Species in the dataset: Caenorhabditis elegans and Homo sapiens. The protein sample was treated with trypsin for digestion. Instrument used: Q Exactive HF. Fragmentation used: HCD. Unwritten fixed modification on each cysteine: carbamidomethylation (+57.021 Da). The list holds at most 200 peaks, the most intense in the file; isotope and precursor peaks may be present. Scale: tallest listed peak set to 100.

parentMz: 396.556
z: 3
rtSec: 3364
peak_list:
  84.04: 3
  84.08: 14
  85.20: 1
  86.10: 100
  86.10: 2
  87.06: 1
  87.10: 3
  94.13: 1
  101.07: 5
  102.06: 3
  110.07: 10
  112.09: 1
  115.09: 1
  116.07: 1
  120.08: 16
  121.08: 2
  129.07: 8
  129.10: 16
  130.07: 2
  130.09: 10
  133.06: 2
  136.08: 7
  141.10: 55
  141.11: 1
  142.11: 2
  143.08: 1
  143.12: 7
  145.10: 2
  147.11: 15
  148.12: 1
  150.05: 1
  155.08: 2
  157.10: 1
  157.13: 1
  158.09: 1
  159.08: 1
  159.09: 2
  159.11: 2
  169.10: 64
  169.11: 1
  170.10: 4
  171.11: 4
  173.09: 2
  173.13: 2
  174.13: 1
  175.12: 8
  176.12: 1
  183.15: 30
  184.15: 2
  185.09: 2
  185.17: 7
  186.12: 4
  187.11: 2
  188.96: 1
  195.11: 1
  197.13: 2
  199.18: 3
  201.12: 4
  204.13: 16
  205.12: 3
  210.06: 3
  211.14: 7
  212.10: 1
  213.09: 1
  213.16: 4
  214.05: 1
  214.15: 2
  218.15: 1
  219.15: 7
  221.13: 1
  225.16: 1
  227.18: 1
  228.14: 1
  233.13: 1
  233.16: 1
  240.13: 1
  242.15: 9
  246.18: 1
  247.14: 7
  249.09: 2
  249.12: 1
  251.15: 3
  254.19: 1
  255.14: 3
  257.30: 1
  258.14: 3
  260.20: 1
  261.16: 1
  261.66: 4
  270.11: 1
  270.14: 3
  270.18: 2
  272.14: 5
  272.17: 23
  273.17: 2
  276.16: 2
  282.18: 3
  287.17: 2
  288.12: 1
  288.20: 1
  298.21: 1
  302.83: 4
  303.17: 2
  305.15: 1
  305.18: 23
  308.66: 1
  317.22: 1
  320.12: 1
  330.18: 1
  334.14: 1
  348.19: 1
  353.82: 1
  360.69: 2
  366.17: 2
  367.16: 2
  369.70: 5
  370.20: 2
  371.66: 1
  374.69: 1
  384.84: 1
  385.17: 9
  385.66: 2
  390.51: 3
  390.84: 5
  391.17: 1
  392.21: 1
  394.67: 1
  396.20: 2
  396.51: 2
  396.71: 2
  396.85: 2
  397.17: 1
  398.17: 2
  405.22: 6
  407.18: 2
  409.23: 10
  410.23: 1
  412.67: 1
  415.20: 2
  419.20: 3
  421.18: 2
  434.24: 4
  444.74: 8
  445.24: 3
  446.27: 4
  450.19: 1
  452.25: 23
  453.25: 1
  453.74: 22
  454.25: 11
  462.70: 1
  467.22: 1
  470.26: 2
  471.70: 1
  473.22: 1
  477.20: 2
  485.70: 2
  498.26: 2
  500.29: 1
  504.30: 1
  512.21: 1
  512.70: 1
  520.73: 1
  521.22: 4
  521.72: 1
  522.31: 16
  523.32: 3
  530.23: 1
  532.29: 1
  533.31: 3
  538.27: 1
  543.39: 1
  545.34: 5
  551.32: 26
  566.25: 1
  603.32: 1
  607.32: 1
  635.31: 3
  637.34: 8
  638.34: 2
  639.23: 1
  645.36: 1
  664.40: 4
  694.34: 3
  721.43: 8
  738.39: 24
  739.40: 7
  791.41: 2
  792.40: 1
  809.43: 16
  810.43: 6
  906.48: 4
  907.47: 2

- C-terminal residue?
  Residue: arginine (R).

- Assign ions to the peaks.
  175.12 y1 +R, 272.17 y2 +P, 409.23 y3 +H, 205.12 y3++, 522.31 y4 +L, 261.66 y4++, 637.34 y5 +D, 738.39 y6 +T, 369.70 y6++, 809.43 y7 +A, 405.22 y7++, 906.48 y8 +P, 453.74 y8++, 302.83 y8+++, 169.10 b2 +AP, 282.18 b3 +I, 551.32 b6 +PAT, 158.09 y1-NH3, 255.14 y2-NH3, 392.21 y3-NH3, 504.30 y4-H2O, 360.69 y6-H2O++, 791.41 y7-H2O, 792.40 y7-NH3, 444.74 y8-H2O++, 533.31 b6-H2O, 141.10 a2, 254.19 a3, 145.10 int AT-CO, 155.08 int AT-H2O, 173.09 int AT, 183.15 int PI-CO, 211.14 int PI, 251.15 int LH, 270.14 int PAT, 288.12 int ATD, 366.17 int DLH, 385.17 int PATD, 467.22 int TDLH, 498.26 int PATDL, 86.10 imm. L/I, 110.07 imm. H, 112.09 imm. R-NH3, 87.10 imm. L/I M+1, 142.11 a2 M+1, 170.10 b2 M+1, 176.12 y1 M+1, 184.15 int PI-CO M+1, 273.17 y2 M+1, 303.17 y8+++ M+1, 445.24 y8-H2O++ M+1, 454.25 y8++ M+1, 523.32 y4 M+1, 638.34 y5 M+1, 739.40 y6 M+1, 810.43 y7 M+1

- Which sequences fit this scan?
  APIPATDLHPR, 99%